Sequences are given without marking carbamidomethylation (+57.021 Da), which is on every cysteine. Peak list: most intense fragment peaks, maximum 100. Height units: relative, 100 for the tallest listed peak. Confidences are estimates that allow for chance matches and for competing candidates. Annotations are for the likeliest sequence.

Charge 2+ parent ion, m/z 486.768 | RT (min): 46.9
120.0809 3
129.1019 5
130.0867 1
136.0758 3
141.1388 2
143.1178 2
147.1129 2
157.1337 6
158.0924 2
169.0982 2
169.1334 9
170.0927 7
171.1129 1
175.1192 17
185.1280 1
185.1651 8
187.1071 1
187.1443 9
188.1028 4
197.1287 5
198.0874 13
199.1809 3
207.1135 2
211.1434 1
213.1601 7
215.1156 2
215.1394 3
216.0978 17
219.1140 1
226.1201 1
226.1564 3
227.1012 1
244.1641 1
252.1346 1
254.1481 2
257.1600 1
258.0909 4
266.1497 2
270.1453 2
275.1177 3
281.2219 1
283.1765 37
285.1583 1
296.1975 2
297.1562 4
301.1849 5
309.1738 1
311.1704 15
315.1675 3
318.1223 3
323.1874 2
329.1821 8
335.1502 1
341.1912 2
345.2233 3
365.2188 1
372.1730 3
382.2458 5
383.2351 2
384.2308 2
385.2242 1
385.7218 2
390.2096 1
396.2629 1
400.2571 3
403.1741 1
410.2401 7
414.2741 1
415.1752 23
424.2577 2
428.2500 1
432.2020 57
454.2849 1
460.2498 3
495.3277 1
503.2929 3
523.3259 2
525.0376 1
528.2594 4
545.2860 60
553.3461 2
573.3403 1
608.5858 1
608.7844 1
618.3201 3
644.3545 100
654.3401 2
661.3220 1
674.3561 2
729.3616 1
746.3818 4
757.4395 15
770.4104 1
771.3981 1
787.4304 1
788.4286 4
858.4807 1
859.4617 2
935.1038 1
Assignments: {"y1-NH3": 158.0924, "y1": 175.1192, "internal IV-CO": 185.1651, "internal TI-CO": 187.1443, "a3": 188.1028, "internal TI-H2O": 197.1287, "b3-H2O": 198.0874, "internal LP": 211.1434, "internal IV": 213.1601, "internal TI": 215.1394, "b3": 216.0978, "internal PC": 258.0909, "a4": 301.1849, "b4-H2O": 311.1704, "y2-NH3": 318.1223, "b4": 329.1821, "y2": 335.1502, "a5": 400.2571, "b5-H2O": 410.2401, "y3-NH3": 415.1752, "b5": 428.2500, "y3": 432.2020, "b6-H2O": 523.3259, "y4-NH3": 528.2594, "y4": 545.2860, "y5": 644.3545, "y6": 757.4395, "y7": 858.4807}
Suggested sequence: GGTIVLPCR [99%]
Calculated mass: 971.5222 Da
Cleavages seen: 7 of 8
Protein: Hyaluronan and proteoglycan link protein 4 (Hapln4, Q80WM4)
Protein positions: 62-70
Precursor neutral mass: 971.521 Da

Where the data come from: The analysed material came from Mus musculus. Sample conditions: strain: CD-1 IGS. The peptides result from digestion with trypsin. For these measurements the instrument was Orbitrap Fusion.